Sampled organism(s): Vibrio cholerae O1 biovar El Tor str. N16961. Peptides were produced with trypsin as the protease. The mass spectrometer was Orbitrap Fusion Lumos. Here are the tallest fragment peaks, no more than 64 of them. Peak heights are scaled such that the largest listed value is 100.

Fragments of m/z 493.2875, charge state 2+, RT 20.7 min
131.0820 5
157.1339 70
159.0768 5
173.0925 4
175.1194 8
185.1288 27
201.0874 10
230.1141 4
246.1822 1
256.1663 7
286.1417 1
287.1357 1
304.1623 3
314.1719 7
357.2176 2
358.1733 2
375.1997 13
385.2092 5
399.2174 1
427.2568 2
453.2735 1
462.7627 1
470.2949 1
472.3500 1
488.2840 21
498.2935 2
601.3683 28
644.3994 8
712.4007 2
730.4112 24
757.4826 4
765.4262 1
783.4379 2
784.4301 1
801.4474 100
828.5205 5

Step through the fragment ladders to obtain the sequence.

Precursor (2+) at m/z 493.2875: neutral mass 984.560 Da.

Series: y; read from: C-terminus; start: water plus a proton (19.018):
y1 175.1194: +156.1016 = R
y2 304.1623: +129.0429 = E
y3 375.1997: +71.0374 = A
y4 488.2840: +113.0843 = L/I
y5 601.3683: +113.0843 = L/I
y6 730.4112: +129.0429 = E
y7 801.4474: +71.0362 = A
Spacing between the final y ion and MH+: 184.12 = a gap, perhaps A + L/I

b series from the N-terminal end, starting value H+ (1.007):
b2 185.1288: +184.1215 = a gap, perhaps A + L/I
b3 256.1663: +71.0375 = A
b4 385.2092: +129.0429 = E
b5 498.2935: +113.0843 = L/I

These steps get as far as [184.1215 Da]AELLAER, leaving the gaps open. L is written for L/I.

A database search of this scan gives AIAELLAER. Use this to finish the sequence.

184.1215 = AI (calculated 184.121)
The whole peptide comes to 984.560 Da, against 984.560 measured.

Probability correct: 0.99
Marked peaks: 175.12 is y1 +R | 304.16 is y2 +E | 375.20 is y3 +A | 488.28 is y4 +L | 601.37 is y5 +L | 730.41 is y6 +E | 801.45 is y7 +A | 185.13 is b2 +AI | 256.17 is b3 +A | 385.21 is b4 +E | 498.29 is b5 +L | 287.14 is y2-NH3 | 358.17 is y3-NH3 | 712.40 is y6-H2O | 783.44 is y7-H2O | 157.13 is a2 | 470.29 is a5 | 173.09 is int. AE-CO | 201.09 is int. AE | 314.17 is int. IAE | 427.26 is int. IAEL